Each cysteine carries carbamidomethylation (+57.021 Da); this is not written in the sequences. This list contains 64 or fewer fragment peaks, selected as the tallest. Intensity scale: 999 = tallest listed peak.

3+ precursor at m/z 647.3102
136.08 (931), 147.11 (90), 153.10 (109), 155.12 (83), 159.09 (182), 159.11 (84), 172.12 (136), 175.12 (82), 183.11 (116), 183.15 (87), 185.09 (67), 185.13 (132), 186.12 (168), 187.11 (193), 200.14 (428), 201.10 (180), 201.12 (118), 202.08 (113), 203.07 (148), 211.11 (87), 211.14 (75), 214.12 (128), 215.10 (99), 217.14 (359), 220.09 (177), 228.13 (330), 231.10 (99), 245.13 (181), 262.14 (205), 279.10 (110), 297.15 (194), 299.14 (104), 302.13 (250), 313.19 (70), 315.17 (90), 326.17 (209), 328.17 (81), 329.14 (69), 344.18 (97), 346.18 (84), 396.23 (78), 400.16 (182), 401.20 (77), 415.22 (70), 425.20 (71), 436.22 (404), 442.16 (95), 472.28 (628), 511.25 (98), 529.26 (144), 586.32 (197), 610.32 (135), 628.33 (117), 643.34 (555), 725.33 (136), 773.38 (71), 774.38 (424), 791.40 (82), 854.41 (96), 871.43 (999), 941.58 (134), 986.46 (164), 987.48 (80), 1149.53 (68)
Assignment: NLSVDVYYDPMGNPLDK
ID confidence: 99%
Modifications: none | Elemental formula: C86H130N20O29S | Precursor mass error: +2.8 ppm | Explained intensity: 72% | Taxon: Homo sapiens | Stretches of unproven order: N1-L2, V4-D5, P14-L15
Identified fragments: imm Y = 136.08; y(1) = 147.11; internal SV-CO = 159.11; internal LS-H2O = 183.11; internal PL-CO = 183.15; internal SV = 187.11; a(2) = 200.14; internal LS = 201.12; b(2)-NH3 = 211.11; internal PL = 211.14; internal VD = 215.10; b(2) = 228.13; y(2) = 262.14; internal YD = 279.10; b(3)-H2O = 297.15; internal SVD = 302.13; b(3) = 315.17; internal PLD = 326.17; b(4)-H2O = 396.23; internal PMGN = 400.16; internal SVDV = 401.20; internal LSVD = 415.22; y(8)^2 = 436.22; internal YYD = 442.16; y(4) = 472.28; b(5)-H2O = 511.25; b(5) = 529.26; y(5) = 586.32; b(6)-H2O = 610.32; b(6) = 628.33; y(6) = 643.34; b(7)-H2O = 773.38; y(7) = 774.38; b(7) = 791.40; y(8)-NH3 = 854.41; y(8) = 871.43; y(9) = 986.46; y(10) = 1149.53

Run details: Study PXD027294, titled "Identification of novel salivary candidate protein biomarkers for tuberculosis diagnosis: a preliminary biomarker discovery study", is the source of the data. Material from Homo sapiens was analysed. Saliva from people presenting with symptoms suggestive of tuberculosis was profiled by label-free shotgun proteomics to find candidate diagnostic protein biomarkers. Eleven confirmed TB cases were age-matched with eleven patients with other respiratory diseases, and pooled TB and non-TB samples were also run. The protein sample was treated with trypsin for digestion. Spectra were acquired by HCD fragmentation; the instrument was Q Exactive.